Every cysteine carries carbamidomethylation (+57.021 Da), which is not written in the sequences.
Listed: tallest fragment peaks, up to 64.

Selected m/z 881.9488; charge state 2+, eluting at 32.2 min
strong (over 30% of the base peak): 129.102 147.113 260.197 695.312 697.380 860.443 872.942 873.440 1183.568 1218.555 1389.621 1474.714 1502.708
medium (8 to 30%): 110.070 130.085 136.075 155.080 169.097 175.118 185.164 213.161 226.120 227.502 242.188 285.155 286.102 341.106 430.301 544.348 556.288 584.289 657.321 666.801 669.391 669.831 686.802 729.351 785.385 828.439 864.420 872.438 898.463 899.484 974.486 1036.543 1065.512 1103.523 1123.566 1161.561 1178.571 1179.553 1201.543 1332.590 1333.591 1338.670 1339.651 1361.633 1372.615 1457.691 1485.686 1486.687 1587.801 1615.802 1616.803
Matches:
  RGPCIIYNEDNGIIK as its M+1 isotope - high, 90%
Chemical formula: C76H124N22O24S; Monoisotopic mass: 1760.8880 Da; Matched intensity: 73%
Fragment annotation: y(1)+ at 147.11 | y(2)+ at 260.20 | y(4)+ at 430.30 | y(5)+ at 544.35 | y(9)+ at 1065.51 | b(5)+ at 584.29 | b(6)+ at 697.38 | b(7)+ at 860.44 | b(8)+ at 974.49 | b(9)+ at 1103.52 | b(10)+ at 1218.56 | b(11)+ at 1332.59 | b(11)++ at 666.80 | b(12)+ at 1389.62 | b(12)++ at 695.31 | b(13)+ at 1502.71 | b(14)+ at 1615.80 | y(1)-H2O+ at 129.10 | y(1)-NH3+ at 130.09 | y(2)-H2O+ at 242.19 | y(10)-NH3+ at 1161.56 | y(14)-H2O+ at 1587.80 | b(10)-NH3+ at 1201.54 | b(12)-NH3++ at 686.80 | b(13)-NH3+ at 1485.69 | a(12)+ at 1361.63 | a(13)+ at 1474.71 | p-H2O++ at 872.44 | p-NH3++ at 872.94 | internal GP at 155.08 | internal NGI at 285.16 | imm(Y) at 136.08 | p-NH3++ iso1 at 873.44 | b(11)+ iso1 at 1333.59 | b(13)-NH3+ iso1 at 1486.69 | b(14)+ iso1 at 1616.80

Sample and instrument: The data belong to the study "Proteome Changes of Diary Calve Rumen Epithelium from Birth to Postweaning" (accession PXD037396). Sample origin: Bos taurus. The study follows how the rumen epithelium of dairy calves changes in protein make-up from birth to after weaning. Male Holstein calves were sampled at day 0, 30, 60 and 90 of age, five per age. Their rumen epithelium was profiled by label-free shotgun proteomics. Sample details: strain: Holstein; material: rumen epithelium. The protease here was trypsin. Run on Q Exactive HF, fragmented with HCD.